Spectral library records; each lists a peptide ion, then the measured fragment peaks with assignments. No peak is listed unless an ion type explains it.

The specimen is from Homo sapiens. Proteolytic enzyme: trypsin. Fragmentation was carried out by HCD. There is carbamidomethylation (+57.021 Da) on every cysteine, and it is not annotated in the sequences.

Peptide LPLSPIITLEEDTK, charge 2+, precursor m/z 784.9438
129.102 15 y1-H2O
147.113 13 y1
183.149 83 a2
201.124 9 internal LS
211.144 100 b2
215.139 23 internal IT
248.161 29 y2
280.166 18 internal PLS-H2O
298.176 66 internal PLS
306.218 13 b3-H2O
324.228 21 b3
328.225 7 internal IIT
383.265 11 a4
393.251 8 b4-H2O
411.260 30 b4
425.275 8 internal PIIT
492.234 8 y4
621.273 17 y5
734.356 12 y6
835.406 23 y7
948.492 19 y8
1061.570 8 y9
1158.626 29 y10
1245.661 14 y11
Match confidence: 99%

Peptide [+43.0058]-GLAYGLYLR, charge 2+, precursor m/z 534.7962
136.076 33 imm. Y
143.118 12 internal GL-CO
158.093 4 y1-NH3
171.113 7 internal GL
175.119 31 y1
186.124 20 a2
214.119 91 b2
221.092 4 internal YG
249.160 8 internal LY-CO
271.176 7 y2-NH3
277.155 5 internal LY
285.156 38 b3
288.202 8 y2
292.129 6 internal AYG
334.176 22 internal YGL
405.214 6 internal LAYG
434.240 9 y3-NH3
451.267 17 y3
497.241 5 internal YGLY
564.351 13 y4
621.372 100 y5
784.436 84 y6
855.473 57 y7
Match confidence: 99%

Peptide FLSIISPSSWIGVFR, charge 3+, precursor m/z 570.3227
120.082 16 imm. F
159.093 21 imm. W
173.130 5 internal LS-CO
175.120 6 y1
185.094 3 internal SP
201.125 8 internal LS
233.167 24 a2
261.162 13 b2
296.199 3 internal LSI-H2O
305.164 4 y2-NH3
314.210 3 internal LSI
322.189 7 y2
330.183 6 b3-H2O
348.195 5 b3
421.259 8 y3
443.270 9 b4-H2O
458.205 3 internal PSSW
461.281 4 b4
478.281 100 y4
556.353 3 b5-H2O
574.364 3 b5
591.366 29 y5
643.389 3 b6-H2O
777.447 7 y6
864.479 6 y7
914.512 4 b9-H2O
951.514 3 y8
1048.566 5 y9
1100.586 3 b10-H2O
Match confidence: 99%

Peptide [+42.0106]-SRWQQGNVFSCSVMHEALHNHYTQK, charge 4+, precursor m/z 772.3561
110.072 14 imm. H
120.081 94 imm. F
130.086 14 y1-NH3
147.113 22 y1
364.683 15 b5²⁺
376.220 16 y3
450.211 41 b7²⁺
499.745 32 b8²⁺
600.293 35 b4
689.337 18 y11²⁺
689.844 21 y11²⁺ iso1
696.989 26 y17³⁺
728.354 18 b5
754.863 31 y12²⁺
785.380 20 b6
847.916 31 y14²⁺
899.414 81 b7
927.927 25 y15²⁺
928.422 38 y15²⁺ iso1
962.437 13 y16-H2O²⁺
962.941 30 y16-NH3²⁺
970.493 18 a8
971.439 100 y16²⁺
998.477 59 b8
1044.979 80 y17²⁺
Match confidence: 99%